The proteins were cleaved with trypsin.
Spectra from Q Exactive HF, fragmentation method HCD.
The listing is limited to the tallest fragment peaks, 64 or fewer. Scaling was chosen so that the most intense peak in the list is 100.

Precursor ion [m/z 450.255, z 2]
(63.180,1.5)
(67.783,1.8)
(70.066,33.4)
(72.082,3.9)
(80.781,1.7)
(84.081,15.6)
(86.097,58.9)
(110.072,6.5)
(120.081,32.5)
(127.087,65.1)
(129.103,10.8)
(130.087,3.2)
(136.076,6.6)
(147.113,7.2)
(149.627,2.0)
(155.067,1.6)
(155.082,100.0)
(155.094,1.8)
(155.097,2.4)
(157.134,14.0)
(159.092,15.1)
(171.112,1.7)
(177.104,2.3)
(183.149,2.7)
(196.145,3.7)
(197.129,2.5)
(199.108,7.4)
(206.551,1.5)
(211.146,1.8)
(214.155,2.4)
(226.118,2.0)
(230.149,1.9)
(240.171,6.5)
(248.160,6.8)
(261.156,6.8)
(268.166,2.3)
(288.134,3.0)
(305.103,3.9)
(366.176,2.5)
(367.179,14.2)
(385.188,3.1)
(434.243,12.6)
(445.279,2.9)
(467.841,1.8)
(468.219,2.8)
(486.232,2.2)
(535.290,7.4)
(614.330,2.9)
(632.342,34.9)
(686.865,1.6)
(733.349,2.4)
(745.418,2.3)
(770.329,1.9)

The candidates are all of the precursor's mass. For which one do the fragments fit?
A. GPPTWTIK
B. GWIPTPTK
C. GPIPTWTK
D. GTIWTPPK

GPIPTWTK, candidate C.

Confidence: 99%
Matched peaks: P immonium (70.066) | K-NH3 immonium (84.081) | L/I immonium (86.097) | a2 (127.087) | y1-H2O (129.103) | y1-NH3 (130.087) | y1 (147.113) | b2 (155.082) | W immonium (159.092) | int PT-CO (171.112) | int PI-CO (183.149) | int PT (199.108) | int PI (211.146) | y2-H2O (230.149) | a3 (240.171) | y2 (248.160) | b3 (268.166) | int TW (288.134) | int PTW-H2O (367.179) | int PTW (385.188) | y3 (434.243) | int PTWT (486.232) | y4 (535.290) | y5-H2O (614.330) | y5 (632.342) | y6 (745.418)